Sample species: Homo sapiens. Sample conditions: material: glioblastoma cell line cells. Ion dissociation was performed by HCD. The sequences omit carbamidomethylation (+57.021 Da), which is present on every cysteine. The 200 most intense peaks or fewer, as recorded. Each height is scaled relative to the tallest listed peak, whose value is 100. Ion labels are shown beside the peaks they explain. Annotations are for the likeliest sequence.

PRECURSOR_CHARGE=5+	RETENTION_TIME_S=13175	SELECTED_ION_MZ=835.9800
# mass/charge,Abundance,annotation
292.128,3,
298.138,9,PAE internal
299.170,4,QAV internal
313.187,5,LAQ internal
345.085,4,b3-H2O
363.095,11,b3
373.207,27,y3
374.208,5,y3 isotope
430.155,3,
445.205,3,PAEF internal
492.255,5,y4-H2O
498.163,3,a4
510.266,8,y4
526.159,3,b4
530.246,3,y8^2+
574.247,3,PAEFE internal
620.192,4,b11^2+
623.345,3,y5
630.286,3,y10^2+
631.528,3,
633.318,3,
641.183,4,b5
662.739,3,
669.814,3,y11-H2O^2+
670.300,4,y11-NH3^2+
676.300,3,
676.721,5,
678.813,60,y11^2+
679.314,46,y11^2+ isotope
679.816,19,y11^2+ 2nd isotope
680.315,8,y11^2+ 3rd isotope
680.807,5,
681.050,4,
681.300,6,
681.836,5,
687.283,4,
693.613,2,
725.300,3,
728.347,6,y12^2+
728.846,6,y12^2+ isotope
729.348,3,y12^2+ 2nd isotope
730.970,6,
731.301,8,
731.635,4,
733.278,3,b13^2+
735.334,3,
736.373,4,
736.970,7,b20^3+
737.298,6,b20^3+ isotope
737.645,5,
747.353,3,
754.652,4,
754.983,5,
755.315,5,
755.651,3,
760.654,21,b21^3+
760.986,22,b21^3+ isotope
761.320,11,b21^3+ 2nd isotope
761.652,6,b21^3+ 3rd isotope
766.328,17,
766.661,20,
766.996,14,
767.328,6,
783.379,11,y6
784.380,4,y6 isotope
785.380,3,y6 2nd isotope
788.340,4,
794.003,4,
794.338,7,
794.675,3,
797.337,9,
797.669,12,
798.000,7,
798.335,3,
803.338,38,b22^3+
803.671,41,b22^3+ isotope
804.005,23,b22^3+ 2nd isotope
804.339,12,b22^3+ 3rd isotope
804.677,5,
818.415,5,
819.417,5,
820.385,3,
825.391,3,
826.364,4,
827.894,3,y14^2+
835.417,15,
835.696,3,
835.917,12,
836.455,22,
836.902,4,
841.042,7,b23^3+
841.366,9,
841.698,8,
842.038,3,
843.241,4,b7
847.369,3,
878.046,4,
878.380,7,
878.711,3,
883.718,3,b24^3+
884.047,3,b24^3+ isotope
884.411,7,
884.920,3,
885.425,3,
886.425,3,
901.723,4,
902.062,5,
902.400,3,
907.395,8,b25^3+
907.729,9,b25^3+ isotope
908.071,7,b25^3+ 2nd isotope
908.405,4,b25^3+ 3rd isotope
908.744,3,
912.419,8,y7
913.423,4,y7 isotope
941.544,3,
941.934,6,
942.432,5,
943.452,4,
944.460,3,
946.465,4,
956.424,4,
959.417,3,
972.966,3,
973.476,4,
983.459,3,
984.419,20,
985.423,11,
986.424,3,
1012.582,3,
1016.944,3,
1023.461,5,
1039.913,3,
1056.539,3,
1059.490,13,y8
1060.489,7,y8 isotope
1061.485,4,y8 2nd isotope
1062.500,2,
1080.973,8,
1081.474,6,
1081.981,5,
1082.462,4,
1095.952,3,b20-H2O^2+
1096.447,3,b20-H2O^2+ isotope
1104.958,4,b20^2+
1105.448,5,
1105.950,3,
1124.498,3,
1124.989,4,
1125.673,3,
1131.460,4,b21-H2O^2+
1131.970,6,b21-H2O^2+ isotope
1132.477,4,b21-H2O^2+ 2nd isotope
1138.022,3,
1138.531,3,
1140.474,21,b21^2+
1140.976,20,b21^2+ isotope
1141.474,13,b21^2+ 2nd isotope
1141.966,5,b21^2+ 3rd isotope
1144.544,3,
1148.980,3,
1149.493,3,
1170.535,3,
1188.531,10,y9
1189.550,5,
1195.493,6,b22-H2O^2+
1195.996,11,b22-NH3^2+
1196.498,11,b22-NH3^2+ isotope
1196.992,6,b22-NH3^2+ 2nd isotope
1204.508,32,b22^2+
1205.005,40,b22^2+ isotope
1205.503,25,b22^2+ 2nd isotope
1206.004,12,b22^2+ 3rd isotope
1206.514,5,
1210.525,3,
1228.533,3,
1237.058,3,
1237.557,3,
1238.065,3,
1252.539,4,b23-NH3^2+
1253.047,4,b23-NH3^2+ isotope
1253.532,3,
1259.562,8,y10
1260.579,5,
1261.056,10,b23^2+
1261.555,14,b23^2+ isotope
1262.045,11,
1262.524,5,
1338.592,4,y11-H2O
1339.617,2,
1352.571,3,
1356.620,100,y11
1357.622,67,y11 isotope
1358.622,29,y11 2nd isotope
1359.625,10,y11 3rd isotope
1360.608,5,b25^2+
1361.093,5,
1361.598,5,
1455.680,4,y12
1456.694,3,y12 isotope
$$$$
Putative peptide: CSDYDSDGSHDLIGTFHTSLAQLQAVPAEFECIHPEK selected as M+1
Conf.: 90%
Mods: only the fixed ones; Theoretical neutral mass: 4173.8684 Da; Intensity explained: 65%; Source protein: Copine-1 (CPNE1, Q99829); Observed mass: 4174.864 Da (M+1 peak); Order not fixed by the main ion series: C1-D3, S6-D7, G8-D11, G14-L20, P35-K37